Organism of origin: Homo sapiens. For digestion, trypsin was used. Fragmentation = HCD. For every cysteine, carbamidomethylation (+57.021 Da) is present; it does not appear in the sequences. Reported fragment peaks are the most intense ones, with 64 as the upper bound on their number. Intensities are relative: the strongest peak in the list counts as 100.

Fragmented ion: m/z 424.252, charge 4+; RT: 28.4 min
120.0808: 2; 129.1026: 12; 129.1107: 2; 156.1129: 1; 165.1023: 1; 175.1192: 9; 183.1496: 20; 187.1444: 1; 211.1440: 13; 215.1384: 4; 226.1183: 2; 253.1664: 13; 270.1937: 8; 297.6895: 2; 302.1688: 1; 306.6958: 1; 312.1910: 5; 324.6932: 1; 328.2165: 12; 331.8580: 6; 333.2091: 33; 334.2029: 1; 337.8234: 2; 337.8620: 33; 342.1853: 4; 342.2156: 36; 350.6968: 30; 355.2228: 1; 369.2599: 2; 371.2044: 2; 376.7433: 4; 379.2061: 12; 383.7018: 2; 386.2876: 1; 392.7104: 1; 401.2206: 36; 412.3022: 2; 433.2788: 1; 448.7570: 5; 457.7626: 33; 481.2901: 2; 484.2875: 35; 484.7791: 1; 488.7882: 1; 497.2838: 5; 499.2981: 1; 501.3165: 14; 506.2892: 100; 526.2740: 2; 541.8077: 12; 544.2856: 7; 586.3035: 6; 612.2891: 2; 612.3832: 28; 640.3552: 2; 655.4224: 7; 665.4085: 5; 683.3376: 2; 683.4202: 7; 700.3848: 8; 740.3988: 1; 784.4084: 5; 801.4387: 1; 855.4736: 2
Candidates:
1) LRVDKAPLTPTGNRR | 0.99
Mods: none
Matched intensity: 84%
Source protein: Transcription factor 19 (TCF19, Q9Y242)
Protein's organism: Homo sapiens
Residues whose order the peaks leave open: L1-R2, T11-R14
What each peak is: {"y1": 175.1192, "internal-PL-CO": 183.1496, "internal-LT-CO": 187.1444, "internal-PL": 211.1440, "internal-LT": 215.1384, "b2-NH3": 253.1664, "b2": 270.1937, "b5-H2O++": 297.6895, "y5++": 302.1688, "b5++": 306.6958, "internal-PLT": 312.1910, "b6-H2O++": 333.2091, "y9+++": 337.8620, "y6-NH3++": 342.1853, "b6++": 342.2156, "y6++": 350.6968, "b3": 369.2599, "internal-RVD": 371.2044, "y7-NH3++": 392.7104, "y7++": 401.2206, "y8-H2O++": 448.7570, "y8++": 457.7626, "b4": 484.2875, "y9-H2O++": 497.2838, "internal-RVDK": 499.2981, "y9++": 506.2892, "internal-PTGNR": 526.2740, "y10++": 541.8077, "y5-NH3": 586.3035, "b5": 612.3832, "a6": 655.4224, "b6-H2O": 665.4085, "b6": 683.4202, "y6": 700.3848, "y7-NH3": 784.4084, "y7": 801.4387}